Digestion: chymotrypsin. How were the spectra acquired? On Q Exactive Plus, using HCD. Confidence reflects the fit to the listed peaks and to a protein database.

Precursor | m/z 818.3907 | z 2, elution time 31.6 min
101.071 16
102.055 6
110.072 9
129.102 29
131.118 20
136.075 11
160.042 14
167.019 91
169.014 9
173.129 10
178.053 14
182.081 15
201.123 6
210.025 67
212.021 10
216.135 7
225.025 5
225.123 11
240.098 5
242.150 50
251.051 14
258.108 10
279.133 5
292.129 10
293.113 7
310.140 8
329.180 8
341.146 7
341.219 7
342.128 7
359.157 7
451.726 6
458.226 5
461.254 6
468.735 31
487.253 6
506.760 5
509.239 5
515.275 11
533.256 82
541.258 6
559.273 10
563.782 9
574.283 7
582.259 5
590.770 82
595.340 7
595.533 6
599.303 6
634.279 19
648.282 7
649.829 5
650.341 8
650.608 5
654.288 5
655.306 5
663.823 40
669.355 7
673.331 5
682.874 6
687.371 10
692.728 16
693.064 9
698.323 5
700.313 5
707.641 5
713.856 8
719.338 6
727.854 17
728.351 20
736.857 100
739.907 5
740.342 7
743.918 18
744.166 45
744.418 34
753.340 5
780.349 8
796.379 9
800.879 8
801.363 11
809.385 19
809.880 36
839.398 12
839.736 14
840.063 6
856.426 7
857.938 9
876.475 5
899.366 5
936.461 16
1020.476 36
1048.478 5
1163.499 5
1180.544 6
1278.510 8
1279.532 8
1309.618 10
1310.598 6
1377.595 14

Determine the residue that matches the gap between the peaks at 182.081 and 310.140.
The distance between the peaks is 128.059, which fits the residue mass of glutamine (Q), 128.059.

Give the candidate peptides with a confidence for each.
- LQVDDERRNAEQY	near certain

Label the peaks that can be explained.
182.08 y1+
310.14 y2+
936.46 y7+
468.74 y7++
533.26 y8++
1180.54 y9+
590.77 y9++
648.28 y10++
242.15 b2+
341.22 b3+
700.31 b6+
506.76 b8++
563.78 b9++
599.30 b10++
663.82 b11++
727.85 b12++
292.13 y2-H2O+
293.11 y2-NH3+
1048.48 y8-NH3+
1163.50 y9-NH3+
582.26 y9-NH3++
1377.60 y11-NH3+
753.34 y12-NH3++
225.12 b2-NH3+
839.40 b7-NH3+
1309.62 b11-NH3+
655.31 b11-NH3++
719.34 b12-NH3++
809.39 precursor-H2O++
809.88 precursor-NH3++
101.07 Q immonium
102.06 E immonium
136.08 Y immonium
728.35 b12++ isotope

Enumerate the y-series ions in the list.
y1, y2, y7, y8, y9 and y10.

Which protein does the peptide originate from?
Myosin-9 (MYH9, P35579), residues 1849 to 1861.